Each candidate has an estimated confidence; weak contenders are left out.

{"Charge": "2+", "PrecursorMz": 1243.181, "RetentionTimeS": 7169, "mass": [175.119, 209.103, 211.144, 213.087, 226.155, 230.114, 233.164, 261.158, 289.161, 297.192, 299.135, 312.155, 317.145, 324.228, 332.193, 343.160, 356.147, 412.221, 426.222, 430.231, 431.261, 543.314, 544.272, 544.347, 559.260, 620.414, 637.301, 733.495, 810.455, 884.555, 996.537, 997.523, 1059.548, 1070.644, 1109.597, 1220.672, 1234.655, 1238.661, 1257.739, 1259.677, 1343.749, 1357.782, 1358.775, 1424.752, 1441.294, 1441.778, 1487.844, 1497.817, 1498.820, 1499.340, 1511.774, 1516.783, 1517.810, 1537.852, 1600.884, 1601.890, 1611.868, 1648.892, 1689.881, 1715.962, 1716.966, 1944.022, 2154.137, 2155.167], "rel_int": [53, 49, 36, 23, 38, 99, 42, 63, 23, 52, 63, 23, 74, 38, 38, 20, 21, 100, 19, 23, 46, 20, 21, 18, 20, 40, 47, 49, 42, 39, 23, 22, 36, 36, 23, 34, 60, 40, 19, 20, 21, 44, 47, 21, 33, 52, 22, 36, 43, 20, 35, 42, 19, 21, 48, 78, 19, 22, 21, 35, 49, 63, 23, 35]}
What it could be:
- TQSLINDINETSVSVLNLIVANK - almost certain
Matched intensity: 40%; Bonds covered: 12 of 22; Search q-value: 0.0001; Taxon: Myxococcus xanthus; Stretches of unproven order: T1-Q2, N6-I8, N9-E10, T11-V13, S14-V15, L16-L18, N22-K23
Fragment ions: 213.09 -> b2-17, 230.11 -> b2, 261.16 -> y2, 299.14 -> b3-18, 317.15 -> b3, 332.19 -> y3, 343.16 -> IND internal, 412.22 -> b4-18, 430.23 -> b4, 431.26 -> y4, 543.31 -> b5, 544.35 -> y5, 884.56 -> y8, 1070.64 -> y10, 1234.66 -> precursor-17^2, 1357.78 -> y13, 1358.78 -> y13 13C, 1600.88 -> y15, 1601.89 -> y15 13C, 2154.14 -> b20

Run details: Species sampled: Myxococcus xanthus DK 1622. Sample conditions: strain: DK1622 derivative. The peptides come from proteins digested with trypsin. For these measurements the instrument was Q Exactive.